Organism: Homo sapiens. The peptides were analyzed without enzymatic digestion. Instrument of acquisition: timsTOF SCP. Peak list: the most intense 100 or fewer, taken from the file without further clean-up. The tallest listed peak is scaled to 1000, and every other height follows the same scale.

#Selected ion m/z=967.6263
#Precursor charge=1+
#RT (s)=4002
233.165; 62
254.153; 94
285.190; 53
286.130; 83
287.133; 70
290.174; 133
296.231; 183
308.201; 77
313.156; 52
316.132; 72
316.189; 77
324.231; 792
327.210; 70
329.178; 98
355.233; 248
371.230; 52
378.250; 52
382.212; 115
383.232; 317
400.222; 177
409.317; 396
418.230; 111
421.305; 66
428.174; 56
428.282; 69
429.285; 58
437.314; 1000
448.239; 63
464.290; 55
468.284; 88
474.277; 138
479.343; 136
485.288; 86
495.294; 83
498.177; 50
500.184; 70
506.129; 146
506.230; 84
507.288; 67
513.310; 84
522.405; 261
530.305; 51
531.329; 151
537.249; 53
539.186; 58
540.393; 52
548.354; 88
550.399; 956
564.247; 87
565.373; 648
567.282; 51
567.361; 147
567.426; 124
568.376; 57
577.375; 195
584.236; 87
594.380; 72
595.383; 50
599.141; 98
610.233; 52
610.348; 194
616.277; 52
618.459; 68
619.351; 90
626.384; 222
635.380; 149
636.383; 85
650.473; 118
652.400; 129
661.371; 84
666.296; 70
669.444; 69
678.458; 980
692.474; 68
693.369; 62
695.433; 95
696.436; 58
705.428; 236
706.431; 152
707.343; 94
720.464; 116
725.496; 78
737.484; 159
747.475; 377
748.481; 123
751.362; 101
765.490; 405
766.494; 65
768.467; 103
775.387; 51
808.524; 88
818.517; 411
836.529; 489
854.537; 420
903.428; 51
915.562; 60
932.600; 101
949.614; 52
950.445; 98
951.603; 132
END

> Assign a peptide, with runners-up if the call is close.
IPIILQSAL
Posterior probability: 0.99

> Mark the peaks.
internal QSA	287.13
y3	290.17
a3	296.23
b3	324.23
internal LQS	329.18
internal ILQ	355.23
y4-H2O	400.22
a4	409.32
y4	418.23
b4	437.31
y5-H2O	513.31
a5	522.41
b5	550.40
internal PIILQ	565.37
y6-H2O	626.38
internal PIILQS	652.40
b6	678.46
b7-H2O	747.48
b7-H2O isotope	748.48
b7	765.49
b7 isotope	766.49
a8	808.52
b8-H2O	818.52
b8	836.53
y8	854.54
precursor-H2O	949.61

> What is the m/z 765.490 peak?
m/z 765.490 is identified as b7, representing the first 7 residues (IPIILQS), charge 1+.